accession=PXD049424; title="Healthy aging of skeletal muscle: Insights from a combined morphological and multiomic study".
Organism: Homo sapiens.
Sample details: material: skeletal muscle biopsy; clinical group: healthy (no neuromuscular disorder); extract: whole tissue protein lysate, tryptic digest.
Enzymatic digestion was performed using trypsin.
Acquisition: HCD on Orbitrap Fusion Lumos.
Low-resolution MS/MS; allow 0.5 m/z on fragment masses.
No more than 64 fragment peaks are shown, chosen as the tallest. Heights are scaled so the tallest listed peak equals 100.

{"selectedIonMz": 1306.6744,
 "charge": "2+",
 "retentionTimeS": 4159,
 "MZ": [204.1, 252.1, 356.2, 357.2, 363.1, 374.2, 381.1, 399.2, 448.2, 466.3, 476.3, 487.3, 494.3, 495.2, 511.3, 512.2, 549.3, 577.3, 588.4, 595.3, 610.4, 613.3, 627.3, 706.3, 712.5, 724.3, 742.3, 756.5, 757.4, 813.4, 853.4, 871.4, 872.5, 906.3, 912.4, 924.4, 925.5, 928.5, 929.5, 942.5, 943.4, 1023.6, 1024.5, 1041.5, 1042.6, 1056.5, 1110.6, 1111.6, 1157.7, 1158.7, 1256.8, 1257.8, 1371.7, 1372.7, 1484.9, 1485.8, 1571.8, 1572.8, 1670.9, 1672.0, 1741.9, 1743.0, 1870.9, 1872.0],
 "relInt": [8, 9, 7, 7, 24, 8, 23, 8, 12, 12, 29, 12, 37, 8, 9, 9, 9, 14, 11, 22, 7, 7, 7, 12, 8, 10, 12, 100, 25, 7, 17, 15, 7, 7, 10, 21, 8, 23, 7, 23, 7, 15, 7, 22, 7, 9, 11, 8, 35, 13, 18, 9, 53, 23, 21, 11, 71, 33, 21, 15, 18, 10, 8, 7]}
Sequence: EPATITEEAVSIDVTQGDPATLQVK
Assignment confidence: firm, 99%
Precursor mass error: +4.4 ppm
Share of listed intensity explained: 80%
Precursor neutral mass: 2611.334 Da
Order taken from the database: E1-T4, I5-T6, E8-A9, G17-D18, P19-A20, Q23-K25
Peak labels: {"y7": 756.5, "y15": 1571.8, "y13": 1371.7, "b5-18": 494.3, "y11": 1157.7, "y15 isotope": 1572.8, "y7 isotope": 757.4, "b9": 942.5, "y9": 928.5, "y13 isotope": 1372.7, "b4-18": 381.1, "b10": 1041.5, "b6-18": 595.3, "y14": 1484.9, "b9-18": 924.4, "y16": 1670.9, "y17 or b17": 1741.9, "y12": 1256.8, "b8-18": 853.4, "b8 or y8": 871.4, "y16 isotope": 1672.0, "b10-18": 1023.6, "y11 isotope": 1158.7, "y4": 487.3, "b7": 742.3, "y5": 588.4, "b11-18": 1110.6, "y14 isotope": 1485.8, "b7-18": 724.3, "y10": 1056.5, "y12 isotope": 1257.8, "b5-18 isotope": 495.2, "y18": 1870.9, "b4": 399.2, "b9-18 isotope": 925.5, "b11-18 isotope": 1111.6, "y3": 374.2, "y9 isotope": 929.5, "b9 isotope": 943.4, "b10-18 isotope": 1024.5, "b10 isotope": 1042.6, "b6": 613.3, "y3-17": 357.2, "y18 isotope": 1872.0, "y3-18": 356.2}